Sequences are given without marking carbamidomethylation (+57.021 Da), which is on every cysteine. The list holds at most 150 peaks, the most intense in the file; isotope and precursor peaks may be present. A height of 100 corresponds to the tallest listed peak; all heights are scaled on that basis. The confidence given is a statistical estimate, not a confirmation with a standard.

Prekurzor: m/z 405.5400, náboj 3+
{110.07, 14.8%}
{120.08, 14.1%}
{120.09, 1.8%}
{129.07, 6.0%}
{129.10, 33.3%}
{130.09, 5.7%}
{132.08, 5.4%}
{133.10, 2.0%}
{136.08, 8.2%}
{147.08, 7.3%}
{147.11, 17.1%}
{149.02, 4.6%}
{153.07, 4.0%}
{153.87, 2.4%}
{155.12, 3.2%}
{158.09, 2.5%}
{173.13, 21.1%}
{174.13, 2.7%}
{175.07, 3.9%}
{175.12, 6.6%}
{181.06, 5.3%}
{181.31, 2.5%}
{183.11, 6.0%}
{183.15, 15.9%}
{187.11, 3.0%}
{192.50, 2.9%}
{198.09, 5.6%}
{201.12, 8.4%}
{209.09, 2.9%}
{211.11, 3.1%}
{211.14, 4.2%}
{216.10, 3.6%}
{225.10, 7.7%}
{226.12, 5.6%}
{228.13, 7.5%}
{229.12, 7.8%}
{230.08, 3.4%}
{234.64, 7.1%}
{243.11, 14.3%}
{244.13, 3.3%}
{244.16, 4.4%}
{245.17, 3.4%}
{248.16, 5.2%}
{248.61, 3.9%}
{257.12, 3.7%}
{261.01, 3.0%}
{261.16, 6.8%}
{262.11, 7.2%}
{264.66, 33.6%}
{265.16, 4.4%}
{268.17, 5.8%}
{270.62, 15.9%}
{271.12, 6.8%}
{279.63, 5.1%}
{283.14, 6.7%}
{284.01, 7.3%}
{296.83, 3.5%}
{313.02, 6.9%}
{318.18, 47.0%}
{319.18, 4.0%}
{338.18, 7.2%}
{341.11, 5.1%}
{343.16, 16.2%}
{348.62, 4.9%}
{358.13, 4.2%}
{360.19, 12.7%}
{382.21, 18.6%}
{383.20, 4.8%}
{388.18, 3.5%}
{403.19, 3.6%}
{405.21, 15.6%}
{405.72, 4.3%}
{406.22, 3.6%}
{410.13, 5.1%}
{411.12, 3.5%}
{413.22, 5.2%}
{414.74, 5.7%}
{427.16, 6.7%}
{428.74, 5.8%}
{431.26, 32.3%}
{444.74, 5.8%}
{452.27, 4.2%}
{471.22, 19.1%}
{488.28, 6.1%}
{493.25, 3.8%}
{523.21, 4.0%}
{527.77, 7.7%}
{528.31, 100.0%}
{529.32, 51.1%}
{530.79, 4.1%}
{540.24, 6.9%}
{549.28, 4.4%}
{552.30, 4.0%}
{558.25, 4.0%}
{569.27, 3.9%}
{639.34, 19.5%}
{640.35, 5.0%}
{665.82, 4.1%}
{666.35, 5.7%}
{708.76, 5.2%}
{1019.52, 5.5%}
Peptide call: IDNQSQPLGNK isolated at M+1
Certainty: fair
Not ruled out: IDNQSQ[Deamidated]PLGNK (speculative)
Organism: Homo sapiens
Fragment assignments for the leading candidate: 129.10 y1-H2O | 130.09 y1-NH3 | 147.11 y1 | 183.15 int(PL-CO) | 198.09 int(QS-H2O) | 201.12 a2 | 211.11 b2-H2O | 211.14 int(PL) | 216.10 int(QS) | 226.12 int(QP) | 229.12 b2 | 230.08 int(DN) | 243.11 int(NQ) | 244.13 y2-NH3 | 261.16 y2 | 264.66 y5^2 | 265.16 y5^2 isotope | 268.17 int(PLG) | 318.18 y3 | 319.18 y3 isotope | 343.16 b3 | 382.21 int(PLGN) | 405.21 p^3 | 431.26 y4 | 471.22 b4 | 493.25 y9^2 | 528.31 y5 | 529.32 y5 isotope | 540.24 b5-H2O | 558.25 b5 | 639.34 y6-NH3 | 640.35 y6-NH3 isotope

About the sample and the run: The biological material was derived from Homo sapiens. Proteolysis: trypsin. Fragmentation was done with HCD.